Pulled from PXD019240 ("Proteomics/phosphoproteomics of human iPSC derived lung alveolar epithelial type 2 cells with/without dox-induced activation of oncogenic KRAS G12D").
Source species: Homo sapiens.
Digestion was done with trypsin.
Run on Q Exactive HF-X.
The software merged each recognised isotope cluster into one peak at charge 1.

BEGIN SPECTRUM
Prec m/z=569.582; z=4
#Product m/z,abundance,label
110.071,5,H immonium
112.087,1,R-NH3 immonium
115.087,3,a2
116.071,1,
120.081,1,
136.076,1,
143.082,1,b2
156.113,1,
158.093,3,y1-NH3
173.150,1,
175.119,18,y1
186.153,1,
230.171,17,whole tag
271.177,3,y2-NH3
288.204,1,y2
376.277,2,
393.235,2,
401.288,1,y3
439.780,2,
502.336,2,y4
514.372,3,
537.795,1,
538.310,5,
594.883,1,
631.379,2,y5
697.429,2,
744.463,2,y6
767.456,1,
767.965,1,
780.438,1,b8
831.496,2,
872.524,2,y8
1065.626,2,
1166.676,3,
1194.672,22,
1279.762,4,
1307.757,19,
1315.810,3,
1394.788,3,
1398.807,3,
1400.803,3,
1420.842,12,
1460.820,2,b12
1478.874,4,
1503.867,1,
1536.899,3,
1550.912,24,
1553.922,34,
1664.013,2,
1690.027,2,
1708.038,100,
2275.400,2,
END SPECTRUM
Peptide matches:
  AAVGRPLDK(tmt)HEGALETLLR (confidence 90%)
Modified residues: a TMT 6/10/11-plex tag on K9; From protein: Programmed cell death 6-interacting protein (PDCD6IP, Q8WUM4); Residues: 52-70; Observed mass: 2274.299 Da; Order taken from the database: V3-D8, K9-E11